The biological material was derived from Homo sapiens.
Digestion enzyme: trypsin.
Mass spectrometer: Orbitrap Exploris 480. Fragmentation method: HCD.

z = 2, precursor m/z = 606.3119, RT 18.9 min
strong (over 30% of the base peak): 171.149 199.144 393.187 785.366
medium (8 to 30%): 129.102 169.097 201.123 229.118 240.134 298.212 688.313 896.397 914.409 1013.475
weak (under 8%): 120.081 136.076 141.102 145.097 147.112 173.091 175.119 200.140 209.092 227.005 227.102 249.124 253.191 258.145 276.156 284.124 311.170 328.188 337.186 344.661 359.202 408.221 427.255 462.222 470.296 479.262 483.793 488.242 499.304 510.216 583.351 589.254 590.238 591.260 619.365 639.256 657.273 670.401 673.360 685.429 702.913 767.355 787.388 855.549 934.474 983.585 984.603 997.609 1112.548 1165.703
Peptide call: VVVEPPEGEEK [high]
Molecular formula: C53H86N12O20
Calculated mass: 1210.6081 Da
Intensity explained: 69%
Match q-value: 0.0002
From protein: Chromodomain-helicase-DNA-binding protein 4 (CHD4, Q14839)
Residues: 1607-1617
Taxon: Homo sapiens
Precursor neutral mass: 1210.609 Da
Order not shown by the fragments: G8-E9
Matched peaks:
| m/z | ion |
|---|---|
| 129.10 | y1-H2O |
| 147.11 | y1 |
| 171.15 | a2 |
| 199.14 | b2 |
| 201.12 | internal VE-CO |
| 209.09 | internal EP-H2O |
| 227.10 | internal EP |
| 229.12 | internal VE |
| 258.15 | y2-H2O |
| 276.16 | y2 |
| 284.12 | internal PEG |
| 298.21 | b3 |
| 328.19 | internal VVE |
| 344.66 | y6 2+ |
| 393.19 | y7 2+ |
| 427.26 | b4 |
| 462.22 | y4 |
| 510.22 | internal PPEGE |
| 591.26 | y5 |
| 688.31 | y6 |
| 767.36 | y7-H2O |
| 785.37 | y7 |
| 896.40 | y8-H2O |
| 914.41 | y8 |
| 1013.48 | y9 |
| 1112.55 | y10 |